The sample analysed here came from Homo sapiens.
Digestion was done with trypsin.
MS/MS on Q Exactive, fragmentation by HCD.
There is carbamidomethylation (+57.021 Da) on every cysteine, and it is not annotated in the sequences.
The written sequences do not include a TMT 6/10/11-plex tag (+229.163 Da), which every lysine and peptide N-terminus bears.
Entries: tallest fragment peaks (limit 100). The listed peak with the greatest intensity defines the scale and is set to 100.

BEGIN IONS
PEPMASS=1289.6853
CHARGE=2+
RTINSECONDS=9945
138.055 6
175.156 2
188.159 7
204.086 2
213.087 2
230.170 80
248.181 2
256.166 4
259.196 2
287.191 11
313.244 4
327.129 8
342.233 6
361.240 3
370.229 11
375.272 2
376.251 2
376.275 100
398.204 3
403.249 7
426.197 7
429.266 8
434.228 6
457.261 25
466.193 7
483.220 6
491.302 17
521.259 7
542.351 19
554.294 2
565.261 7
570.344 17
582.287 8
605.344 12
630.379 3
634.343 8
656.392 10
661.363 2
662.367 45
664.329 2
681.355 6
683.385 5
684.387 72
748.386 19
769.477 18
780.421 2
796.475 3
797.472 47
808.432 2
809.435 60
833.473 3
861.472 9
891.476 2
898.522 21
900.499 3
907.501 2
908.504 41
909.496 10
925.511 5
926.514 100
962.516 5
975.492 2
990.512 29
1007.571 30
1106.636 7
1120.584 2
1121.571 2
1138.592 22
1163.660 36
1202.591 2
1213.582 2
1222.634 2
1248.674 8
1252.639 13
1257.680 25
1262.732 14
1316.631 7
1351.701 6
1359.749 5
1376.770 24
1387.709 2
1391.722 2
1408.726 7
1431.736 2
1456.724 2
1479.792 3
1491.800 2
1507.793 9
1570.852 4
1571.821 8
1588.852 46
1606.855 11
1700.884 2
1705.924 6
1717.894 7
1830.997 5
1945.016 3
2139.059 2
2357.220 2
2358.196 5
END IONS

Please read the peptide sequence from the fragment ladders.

A neutral mass of 2577.356 Da follows from the precursor at m/z 1289.6853 with charge 2+.

The y series is read from the C-terminus and starts from water plus a proton (19.018):
y1 376.275: +357.257 = K(+229.16)
y2 491.302: +115.027 = D
y3 605.344: +114.042 = N
y4 662.367: +57.023 = G
y5 809.435: +147.068 = F
y6 908.504: +99.069 = V
y7 1007.571: +99.067 = V
y8 1106.636: +99.065 = V
y9 1163.660: +57.024 = G
y10 1262.732: +99.072 = V
y11 1376.770: +114.038 = N
y12 1491.800: +115.030 = D
y13 1588.852: +97.052 = P
y14 1717.894: +129.042 = E
y16 1945.016: +227.122 = a gap consistent with A + R, or L/I + N, or Q + V
Subtracting the last y ion from MH+: 633.35 = residues not identified by this step

From a start of one proton (1.007), the b ions read from the N-terminal end:
b1 287.191: +286.184 = G with the terminal +229.16
b2 434.228: +147.037 = M(+15.99)
b3 521.259: +87.031 = S
b4 634.343: +113.084 = L/I
b5 748.386: +114.043 = N
b6 861.472: +113.086 = L/I
b7 990.512: +129.040 = E
b9 1202.591: +212.079 = a gap consistent with D + P
b10 1316.631: +114.040 = N

Record: peptide GM[+15.9949]SLNLEPDNVGVVVFGNDK, matched; mass 2577.351 Da, calculated. The masses do not tell L from I, so that choice is not read from the ladders.

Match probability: 99%
Peak annotations: 213.087 PD internal, 230.170 whole tag, 256.166 VGV internal, 259.196 a1, 287.191 b1, 327.129 PDN internal, 370.229 b2-CH4SO, 376.275 y1, 426.197 PDNV internal, 434.228 b2, 457.261 b3-CH4SO, 483.220 PDNVG internal, 491.302 y2, 521.259 b3, 570.344 b4-CH4SO, 582.287 PDNVGV internal, 605.344 y3, 634.343 b4, 662.367 y4, 684.387 b5-CH4SO, 748.386 b5, 797.472 b6-CH4SO, 809.435 y5, 833.473 a6, 861.472 b6, 891.476 y6-NH3, 908.504 y6, 926.514 b7-CH4SO, 962.516 a7, 990.512 b7, 1007.571 y7, 1106.636 y8, 1138.592 b9-CH4SO, 1163.660 y9, 1202.591 b9, 1252.639 b10-CH4SO, 1257.680 prec-CH4SO²⁺, 1262.732 y10, 1316.631 b10, 1351.701 b11-CH4SO, 1359.749 y11-NH3, 1376.770 y11, 1408.726 b12-CH4SO, 1491.800 y12, 1507.793 b13-CH4SO, 1570.852 y13-H2O, 1588.852 y13, 1606.855 b14-CH4SO, 1705.924 b15-CH4SO, 1717.894 y14, 1945.016 y16